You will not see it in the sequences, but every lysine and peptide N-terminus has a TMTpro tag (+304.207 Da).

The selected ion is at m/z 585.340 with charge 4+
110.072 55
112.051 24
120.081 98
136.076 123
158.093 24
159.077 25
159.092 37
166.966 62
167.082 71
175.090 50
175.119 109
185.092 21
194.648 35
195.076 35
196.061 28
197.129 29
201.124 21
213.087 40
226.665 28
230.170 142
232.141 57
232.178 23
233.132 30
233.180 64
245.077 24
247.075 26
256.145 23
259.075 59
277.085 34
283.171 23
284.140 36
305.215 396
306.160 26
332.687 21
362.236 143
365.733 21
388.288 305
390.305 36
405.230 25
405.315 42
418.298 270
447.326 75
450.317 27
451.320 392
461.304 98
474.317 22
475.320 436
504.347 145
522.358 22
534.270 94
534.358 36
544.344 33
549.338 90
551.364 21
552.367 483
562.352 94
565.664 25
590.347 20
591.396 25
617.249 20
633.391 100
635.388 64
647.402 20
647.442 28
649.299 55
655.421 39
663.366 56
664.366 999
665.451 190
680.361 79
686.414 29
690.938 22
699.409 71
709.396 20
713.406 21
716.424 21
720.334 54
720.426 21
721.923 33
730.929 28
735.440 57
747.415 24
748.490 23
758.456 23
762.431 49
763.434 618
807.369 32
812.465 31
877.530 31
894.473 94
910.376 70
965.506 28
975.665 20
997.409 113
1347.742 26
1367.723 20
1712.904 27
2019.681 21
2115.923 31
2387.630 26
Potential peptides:
1. LMDVMAKEM[Oxidation]LTK - 99%
Chemical formula: C84[13C]21H183N17[15N]6O28S3
Share of listed intensity explained: 54%
Bond coverage: 10 of 11
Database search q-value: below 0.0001
Taxon: Homo sapiens
Order taken from the database: E8-M9
Fragment matches:
451.320	y1
552.367	y2
665.451	y3
418.298	b1
549.338	b2
664.366	b3
763.434	b4
894.473	b5
965.506	b6
699.409	b7 2+
534.358	y2-H2O
647.442	y3-H2O
748.490	y4-CH4SO
877.530	y5-CH4SO
390.305	a1
735.440	a4
247.075	internal-MD
259.075	internal-EM[Oxidation]-H2O
277.085	internal-EM[Oxidation]
504.347	internal-AK
544.344	internal-KE-H2O
562.352	internal-KE
633.391	internal-AKE
635.388	internal-MAK
305.215	whole tag

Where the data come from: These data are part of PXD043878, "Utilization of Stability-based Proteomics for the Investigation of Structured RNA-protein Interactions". Organism(s): Homo sapiens. Conditions of this sample: strain: LNCaP; material: nuclear lysate. Proteins were cut into peptides with trypsin. MS instrument: Orbitrap Exploris 480 | fragmentation: HCD.